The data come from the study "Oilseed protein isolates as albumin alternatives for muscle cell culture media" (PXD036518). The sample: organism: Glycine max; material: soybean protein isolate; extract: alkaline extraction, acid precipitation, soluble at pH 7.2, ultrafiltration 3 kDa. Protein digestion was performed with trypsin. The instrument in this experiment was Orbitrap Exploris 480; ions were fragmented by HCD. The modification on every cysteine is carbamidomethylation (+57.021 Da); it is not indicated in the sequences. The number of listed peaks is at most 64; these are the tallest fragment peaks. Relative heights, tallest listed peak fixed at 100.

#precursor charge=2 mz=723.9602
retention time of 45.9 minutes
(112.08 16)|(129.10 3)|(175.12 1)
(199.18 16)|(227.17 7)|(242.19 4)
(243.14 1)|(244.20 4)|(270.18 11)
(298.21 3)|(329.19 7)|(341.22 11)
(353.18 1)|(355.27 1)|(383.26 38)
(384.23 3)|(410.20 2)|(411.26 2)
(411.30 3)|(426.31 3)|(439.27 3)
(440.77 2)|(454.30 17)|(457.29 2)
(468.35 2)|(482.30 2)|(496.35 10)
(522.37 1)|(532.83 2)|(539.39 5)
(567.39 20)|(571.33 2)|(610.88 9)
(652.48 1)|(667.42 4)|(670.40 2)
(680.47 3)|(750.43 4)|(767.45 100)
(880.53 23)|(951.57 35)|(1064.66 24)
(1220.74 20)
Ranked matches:
  IIK[+27.9949]LAIPVNKPGR [probable, 90%]
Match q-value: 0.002
Peak annotations:
(112.08 16) ?|(129.10 3) ?|(175.12 1) y1
(199.18 16) a2|(227.17 7) b2|(242.19 4) internal-IK[+27.9949]-CO
(243.14 1) internal-NK|(244.20 4) ?|(270.18 11) internal-IK[+27.9949]
(298.21 3) internal-LAI|(329.19 7) y3|(341.22 11) internal-K[+27.9949]LA
(353.18 1) ?|(355.27 1) a3|(383.26 38) b3
(384.23 3) y7++|(410.20 2) ?|(411.26 2) ?
(411.30 3) ?|(426.31 3) ?|(439.27 3) internal-PVNK
(440.77 2) y8++|(454.30 17) internal-IK[+27.9949]LA|(457.29 2) y4
(468.35 2) a4|(482.30 2) ?|(496.35 10) b4
(522.37 1) ?|(532.83 2) y10++|(539.39 5) a5
(567.39 20) b5|(571.33 2) y5|(610.88 9) y11++
(652.48 1) ?|(667.42 4) y12++|(670.40 2) y6
(680.47 3) b6|(750.43 4) y7-NH3|(767.45 100) y7
(880.53 23) y8|(951.57 35) y9|(1064.66 24) y10
(1220.74 20) y11